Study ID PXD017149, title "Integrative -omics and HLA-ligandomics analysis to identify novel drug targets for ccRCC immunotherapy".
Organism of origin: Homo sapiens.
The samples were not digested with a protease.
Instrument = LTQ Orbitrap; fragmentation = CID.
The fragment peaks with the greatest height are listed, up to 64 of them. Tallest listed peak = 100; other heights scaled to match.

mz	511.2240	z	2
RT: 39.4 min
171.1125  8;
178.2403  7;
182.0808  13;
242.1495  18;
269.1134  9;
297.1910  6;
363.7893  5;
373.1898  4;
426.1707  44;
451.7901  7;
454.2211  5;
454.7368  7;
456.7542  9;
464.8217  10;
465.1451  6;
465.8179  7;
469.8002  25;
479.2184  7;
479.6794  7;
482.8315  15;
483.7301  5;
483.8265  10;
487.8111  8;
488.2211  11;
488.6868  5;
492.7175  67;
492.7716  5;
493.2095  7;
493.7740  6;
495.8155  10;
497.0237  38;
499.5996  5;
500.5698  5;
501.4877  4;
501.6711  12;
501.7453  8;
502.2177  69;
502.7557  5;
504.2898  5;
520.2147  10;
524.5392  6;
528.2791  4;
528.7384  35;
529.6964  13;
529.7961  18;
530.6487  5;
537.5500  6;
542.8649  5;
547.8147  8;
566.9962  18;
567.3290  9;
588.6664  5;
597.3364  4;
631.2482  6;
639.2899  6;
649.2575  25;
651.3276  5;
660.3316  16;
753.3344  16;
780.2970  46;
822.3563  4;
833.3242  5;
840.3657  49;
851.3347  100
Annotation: y1 182.0808; y2 269.1134; y5 520.2147; y6 649.2575; y7 780.2970; y8 851.3347; y8++ 426.1707; b2 171.1125; b3 242.1495; b4 373.1898; b6 639.2899; b8 753.3344; b9 840.3657; y6-H2O 631.2482; y8-H2O 833.3242; b9-H2O 822.3563; prec-H2O++ 502.2177
Best candidate: GLAMEHGGSY (prob. 0.99)
Modifications: none
Error: -0.0 ppm
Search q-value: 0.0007
From protein: Plasmalemma vesicle-associated protein (PLVAP, Q9BX97)
Location: 2-11
Order not shown by the fragments: G1-L2